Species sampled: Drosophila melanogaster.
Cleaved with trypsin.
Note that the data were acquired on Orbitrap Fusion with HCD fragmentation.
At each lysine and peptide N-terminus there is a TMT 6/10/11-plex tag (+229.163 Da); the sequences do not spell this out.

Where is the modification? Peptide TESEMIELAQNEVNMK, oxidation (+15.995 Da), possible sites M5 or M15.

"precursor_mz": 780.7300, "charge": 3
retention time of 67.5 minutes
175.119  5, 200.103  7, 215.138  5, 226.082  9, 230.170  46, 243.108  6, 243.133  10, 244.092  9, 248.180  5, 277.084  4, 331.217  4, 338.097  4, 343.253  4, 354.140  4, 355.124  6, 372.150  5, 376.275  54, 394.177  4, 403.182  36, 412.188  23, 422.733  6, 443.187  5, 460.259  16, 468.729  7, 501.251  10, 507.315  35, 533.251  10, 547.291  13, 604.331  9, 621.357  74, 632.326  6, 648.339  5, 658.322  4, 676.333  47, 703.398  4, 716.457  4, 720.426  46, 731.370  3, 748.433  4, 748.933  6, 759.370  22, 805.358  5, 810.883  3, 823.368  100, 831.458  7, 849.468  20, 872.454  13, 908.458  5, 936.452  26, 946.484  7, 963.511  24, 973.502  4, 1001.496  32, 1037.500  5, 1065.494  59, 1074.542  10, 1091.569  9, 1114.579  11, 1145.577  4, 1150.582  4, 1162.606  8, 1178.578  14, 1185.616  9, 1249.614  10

The site turns out to be M5: TESEM(ox)IELAQNEVNMK. y3 at 621.357, b5 at 823.368 and b7 at 1065.494 can be explained by M5 but not by M15.

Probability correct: 99%
Fragment matches: 823.368: b5; 621.357: y3; 1065.494: b7; 376.275: y1; 676.333: b4; 230.170: cleaved tag; 720.426: y4; 507.315: y2; 1001.496: b7-CH4SO; 936.452: b6; 963.511: y6; 759.370: b5-CH4SO; 849.468: y5; 460.259: b2; 1178.578: b8; 872.454: b6-CH4SO; 547.291: b3; 1114.579: b8-CH4SO; 243.133: int IE; 1074.542: y7-NH3; 1249.614: b9; 244.092: int NE; 1091.569: y7; 1185.616: b9-CH4SO; 226.082: int NE-H2O; 604.331: y3-NH3; 1162.606: y8; 946.484: y6-NH3; 200.103: int AQ; 831.458: y5-H2O; 243.108: int QN; 908.458: a6; 648.339: a4; 1037.500: a7; 443.187: int AQNE; 805.358: b5-H2O; 215.138: int IE-CO; 372.150: int QNE; 1145.577: y8-NH3; 331.217: b1; 703.398: y4-NH3; 277.084: int EM(ox); 354.140: int QNE-H2O; 658.322: b4-H2O; 1150.582: a8